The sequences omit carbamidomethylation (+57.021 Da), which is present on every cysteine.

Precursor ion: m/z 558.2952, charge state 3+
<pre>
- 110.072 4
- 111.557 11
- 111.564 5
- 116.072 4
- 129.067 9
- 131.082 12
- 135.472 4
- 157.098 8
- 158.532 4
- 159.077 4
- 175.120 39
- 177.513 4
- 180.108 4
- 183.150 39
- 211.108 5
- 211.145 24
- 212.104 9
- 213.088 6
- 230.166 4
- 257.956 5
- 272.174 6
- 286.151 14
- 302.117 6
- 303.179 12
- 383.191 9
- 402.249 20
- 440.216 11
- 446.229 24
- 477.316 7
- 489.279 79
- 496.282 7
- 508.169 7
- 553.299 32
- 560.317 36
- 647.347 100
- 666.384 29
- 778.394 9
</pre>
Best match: LPLGN(+0.98)GIQTMSASVQR
Assignment confidence: 0.99
Alternative assignments: none in contention
Mass error: +1.4 ppm
Share of listed intensity explained: 76%
Protein match: Autoimmune regulator (AIRE, O43918)
Protein positions: 175-190
Order not fixed by the main ion series: L1-P2, L3-N5, Q8-T9
Assignments: 647.35: y6 | 489.28: y4 | 175.12: y1 | 183.15: a2 | 560.32: y5 | 553.30: b6 | 666.38: b7 | 211.15: b2 | 402.25: y3 | 286.15: y2-17 | 131.08: internal SA-28 | 303.18: y2 | 440.22: internal PLGN(+0.98)G | 778.39: y7 | 496.28: b5 | 159.08: internal SA

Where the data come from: The analysed material came from Homo sapiens. enzyme=trypsin. Fragmentation was done with HCD.